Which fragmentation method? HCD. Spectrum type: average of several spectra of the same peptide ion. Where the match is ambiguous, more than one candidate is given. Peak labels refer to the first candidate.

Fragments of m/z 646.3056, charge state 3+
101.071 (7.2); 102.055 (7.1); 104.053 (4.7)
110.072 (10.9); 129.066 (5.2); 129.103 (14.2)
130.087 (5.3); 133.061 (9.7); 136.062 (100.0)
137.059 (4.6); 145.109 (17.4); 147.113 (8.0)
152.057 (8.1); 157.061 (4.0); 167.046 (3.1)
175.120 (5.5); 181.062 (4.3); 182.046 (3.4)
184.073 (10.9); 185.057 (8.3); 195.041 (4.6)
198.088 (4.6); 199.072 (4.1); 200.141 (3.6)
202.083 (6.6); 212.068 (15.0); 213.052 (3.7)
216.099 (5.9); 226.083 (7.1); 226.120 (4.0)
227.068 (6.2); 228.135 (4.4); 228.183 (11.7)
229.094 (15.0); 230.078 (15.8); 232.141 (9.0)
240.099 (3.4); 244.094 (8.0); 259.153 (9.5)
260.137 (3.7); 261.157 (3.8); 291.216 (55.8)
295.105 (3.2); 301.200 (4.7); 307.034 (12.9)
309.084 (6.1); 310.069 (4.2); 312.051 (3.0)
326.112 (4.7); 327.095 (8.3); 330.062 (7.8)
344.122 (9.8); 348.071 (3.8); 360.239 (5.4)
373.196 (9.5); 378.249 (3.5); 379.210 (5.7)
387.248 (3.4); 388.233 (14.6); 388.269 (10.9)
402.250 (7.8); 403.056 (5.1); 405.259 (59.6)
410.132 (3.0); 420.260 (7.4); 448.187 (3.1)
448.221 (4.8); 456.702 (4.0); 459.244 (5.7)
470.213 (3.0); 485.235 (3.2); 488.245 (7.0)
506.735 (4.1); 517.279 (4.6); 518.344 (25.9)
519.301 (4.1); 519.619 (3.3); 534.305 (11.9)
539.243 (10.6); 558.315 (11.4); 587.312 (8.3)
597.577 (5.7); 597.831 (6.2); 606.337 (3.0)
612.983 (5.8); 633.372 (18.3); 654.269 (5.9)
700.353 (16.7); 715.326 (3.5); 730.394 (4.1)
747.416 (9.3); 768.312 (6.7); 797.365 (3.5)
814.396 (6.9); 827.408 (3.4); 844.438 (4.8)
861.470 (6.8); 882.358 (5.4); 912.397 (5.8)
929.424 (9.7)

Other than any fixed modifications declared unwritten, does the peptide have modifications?
Yes. Reportable: an iTRAQ 4-plex tag on the N-terminus, oxidation on M8 and an iTRAQ 4-plex tag on K14.

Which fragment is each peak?
405.259 is y2+; 291.216 is y1+; 518.344 is y3+; 633.372 is y4+; 145.109 is cleaved tag; 700.353 is b5+; 388.233 is y2-NH3+; 344.122 is internal-NND; 929.424 is b7+; 259.153 is b1+; 373.196 is b2+; 747.416 is y5+; 814.396 is b6+; 912.397 is b7-NH3+; 459.244 is a3+; 844.438 is y6-NH3+; 104.053 is imm M; 730.394 is y5-NH3+; 797.365 is b6-NH3+; 387.248 is y2-H2O+; 470.213 is b3-NH3+

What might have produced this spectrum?
(itraq4)-NNNVNNDM(ox)NNDINK(itraq4)
Certainty: 0.99

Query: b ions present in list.
b1, b2, b5, b6 and b7.